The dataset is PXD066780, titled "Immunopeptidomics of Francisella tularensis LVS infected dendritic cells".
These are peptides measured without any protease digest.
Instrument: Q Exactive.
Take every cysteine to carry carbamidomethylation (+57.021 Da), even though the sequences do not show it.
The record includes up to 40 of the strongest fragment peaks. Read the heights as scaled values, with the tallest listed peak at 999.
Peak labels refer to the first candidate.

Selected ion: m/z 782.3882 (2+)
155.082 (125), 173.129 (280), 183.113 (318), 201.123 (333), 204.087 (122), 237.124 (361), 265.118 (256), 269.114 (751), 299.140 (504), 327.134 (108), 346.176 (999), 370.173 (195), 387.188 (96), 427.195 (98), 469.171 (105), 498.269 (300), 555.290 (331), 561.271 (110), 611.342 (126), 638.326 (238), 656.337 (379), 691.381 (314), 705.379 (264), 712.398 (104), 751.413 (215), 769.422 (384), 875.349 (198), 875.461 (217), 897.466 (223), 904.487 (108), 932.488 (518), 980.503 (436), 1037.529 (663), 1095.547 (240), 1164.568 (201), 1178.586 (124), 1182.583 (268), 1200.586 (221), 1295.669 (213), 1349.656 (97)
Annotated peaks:
* 269.114 = y2 +YS
* 611.342 = y5 +KTI
* 980.503 = y9
* 1037.529 = y10 +G
* 1200.586 = y11 +Y
* 201.123 = b2 +VT
* 1182.583 = b11
* 1295.669 = b12 +I
* 183.113 = b2-H2O
* 346.176 = b3-H2O
* 1164.568 = b11-H2O
* 173.129 = a2
* 155.082 = internal-GP
* 237.124 = internal-TY-CO
* 265.118 = internal-TY
* 299.140 = internal-YY-CO
* 327.134 = internal-YY
* 370.173 = internal-PSGQ
* 498.269 = internal-PSGQK
Top candidate: VTYYGPSGQKTIYS
Assignment confidence: 99%
Also possible: none close
PTMs: none
Elemental formula: C72H106N16O23
Intensity explained: 60%
Cleavages seen: 7 of 13
Source protein: CD166 antigen (Alcam, Q61490)
Protein positions: 222-235
Protein's organism: Mus musculus
Observed mass: 1562.762 Da
Stretches of unproven order: V1-T2, P6-Q9, K10-T11, Y13-S14